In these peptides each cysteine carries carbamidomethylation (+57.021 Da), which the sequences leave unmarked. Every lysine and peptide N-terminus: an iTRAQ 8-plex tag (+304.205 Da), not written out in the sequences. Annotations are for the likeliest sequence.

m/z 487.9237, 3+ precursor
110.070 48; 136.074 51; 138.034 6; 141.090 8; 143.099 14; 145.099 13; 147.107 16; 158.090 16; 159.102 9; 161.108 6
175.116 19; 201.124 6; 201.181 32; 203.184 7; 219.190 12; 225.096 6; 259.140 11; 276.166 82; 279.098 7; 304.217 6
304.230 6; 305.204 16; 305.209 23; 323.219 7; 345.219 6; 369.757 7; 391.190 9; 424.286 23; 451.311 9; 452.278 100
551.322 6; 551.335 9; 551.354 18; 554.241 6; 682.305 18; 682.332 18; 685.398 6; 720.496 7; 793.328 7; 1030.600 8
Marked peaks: 136.074 is immonium Y | 158.090 is y1-NH3 | 175.116 is y1 | 201.124 is VT internal | 259.140 is y2-NH3 | 276.166 is y2 | 305.209 is whole tag | 391.190 is y3 | 424.286 is a1 | 452.278 is b1 | 551.354 is b2 | 682.305 is y6 | 793.328 is y7-NH3
Call: FVTQGAYDTR
Est. probability: 99%
Other candidates: -
Mods: only the fixed ones | Monoisotopic mass: 1460.7566 Da | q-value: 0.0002 | Observed mass: 1460.749 Da

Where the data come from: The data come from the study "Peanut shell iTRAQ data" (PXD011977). Sample organism: Arachis hypogaea. Proteins were subjected to digestion with trypsin. The measurements were made on TripleTOF 5600.